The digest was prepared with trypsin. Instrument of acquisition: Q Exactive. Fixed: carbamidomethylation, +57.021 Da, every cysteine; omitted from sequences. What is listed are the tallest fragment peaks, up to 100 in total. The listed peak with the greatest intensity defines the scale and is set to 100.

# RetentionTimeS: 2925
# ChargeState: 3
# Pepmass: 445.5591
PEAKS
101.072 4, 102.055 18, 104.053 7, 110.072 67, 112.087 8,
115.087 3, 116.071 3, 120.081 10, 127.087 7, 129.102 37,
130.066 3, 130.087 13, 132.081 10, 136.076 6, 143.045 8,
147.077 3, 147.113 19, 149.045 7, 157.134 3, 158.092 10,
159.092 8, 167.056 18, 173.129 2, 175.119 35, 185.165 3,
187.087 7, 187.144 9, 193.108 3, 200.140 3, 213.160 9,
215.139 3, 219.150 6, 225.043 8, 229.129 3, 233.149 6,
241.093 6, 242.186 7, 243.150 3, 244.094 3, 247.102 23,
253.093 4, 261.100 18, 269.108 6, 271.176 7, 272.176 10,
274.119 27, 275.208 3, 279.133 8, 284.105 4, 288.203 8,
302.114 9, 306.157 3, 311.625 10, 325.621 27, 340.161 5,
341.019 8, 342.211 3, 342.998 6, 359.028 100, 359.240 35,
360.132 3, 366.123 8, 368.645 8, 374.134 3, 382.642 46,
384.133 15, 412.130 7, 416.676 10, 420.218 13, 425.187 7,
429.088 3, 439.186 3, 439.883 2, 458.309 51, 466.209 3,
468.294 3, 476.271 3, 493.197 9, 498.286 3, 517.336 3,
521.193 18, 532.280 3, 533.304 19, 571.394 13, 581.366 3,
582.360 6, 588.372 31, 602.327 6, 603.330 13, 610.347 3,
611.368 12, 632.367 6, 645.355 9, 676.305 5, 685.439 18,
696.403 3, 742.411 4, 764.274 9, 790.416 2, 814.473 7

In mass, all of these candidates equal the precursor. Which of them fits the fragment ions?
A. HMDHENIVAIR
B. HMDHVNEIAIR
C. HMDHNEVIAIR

A: HMDHENIVAIR. b and y ions matched in the spectrum: 16 for A, 9 for B and 12 for C.

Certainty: 99%
Ion assignments: Imm-E (102.055), Imm-M (104.053), Imm-H (110.072), Imm-R-NH3 (112.087), y1-NH3 (158.092), y1 (175.119), b4 2+ (261.100), b2 (269.108), y2-NH3 (271.176), y2 (288.203), b5 2+ (325.621), y3-NH3 (342.211), y3 (359.240), b3-H2O (366.123), b6-NH3 2+ (374.134), b6 2+ (382.642), b3 (384.133), b7 2+ (439.186), prec-NH3 3+ (439.883), y4 (458.309), y8 2+ (476.271), a4 (493.197), b4 (521.193), y5 (571.394), y6 (685.439), b6 (764.274), y7 (814.473)